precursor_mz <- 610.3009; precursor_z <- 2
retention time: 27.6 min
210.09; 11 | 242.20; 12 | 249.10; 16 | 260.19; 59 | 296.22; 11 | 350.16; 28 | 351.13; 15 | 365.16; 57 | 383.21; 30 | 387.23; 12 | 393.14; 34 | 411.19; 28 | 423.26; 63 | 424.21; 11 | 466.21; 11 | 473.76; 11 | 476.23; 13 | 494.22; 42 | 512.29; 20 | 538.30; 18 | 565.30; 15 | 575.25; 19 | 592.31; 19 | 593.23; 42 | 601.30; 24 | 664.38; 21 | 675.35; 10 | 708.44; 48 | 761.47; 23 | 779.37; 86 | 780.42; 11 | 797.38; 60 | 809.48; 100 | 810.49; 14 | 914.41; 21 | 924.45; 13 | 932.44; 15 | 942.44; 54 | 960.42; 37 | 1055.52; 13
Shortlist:
#1 ESGHTVADYLK (confident, 99%)
Modifications: none
Molecular formula: C53H82N14O19
Monoisotopic mass: 1218.5881 Da
Precursor mass error: -0.7 ppm
Share of listed intensity explained: 77%
Bonds covered: 6 of 10
Protein: Dual specificity tyrosine-phosphorylation-regulated kinase 1A (DYRK1A, Q13627)
Protein positions: 441-451
Termini: one end was not made by the enzyme
Order taken from the database: E1-G3, V6-A7, L10-K11
Peak assignments: y2-H2O = 242.20 | y2 = 260.19 | y5-H2O++ = 296.22 | a4 = 383.21 | b4-H2O = 393.14 | b4 = 411.19 | y3 = 423.26 | y3 isotope = 424.21 | y8++ = 473.76 | b5-H2O = 494.22 | b5 = 512.29 | y4 = 538.30 | y5-NH3 = 592.31 | b6-H2O = 593.23 | p-H2O++ = 601.30 | b7-H2O = 664.38 | y6 = 708.44 | b8-H2O = 779.37 | b8-H2O isotope = 780.42 | b8 = 797.38 | y7 = 809.48 | y7 isotope = 810.49 | a9 = 932.44 | b9-H2O = 942.44 | b9 = 960.42 | b10-H2O = 1055.52

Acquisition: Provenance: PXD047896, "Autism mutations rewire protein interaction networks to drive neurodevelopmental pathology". The material is from Homo sapiens. Sample conditions: method: Orbitrap Fusion Lumos, label-free. Proteolytic enzyme: trypsin. Spectra were acquired by HCD fragmentation. Expect fragment mass errors of up to 0.5 m/z.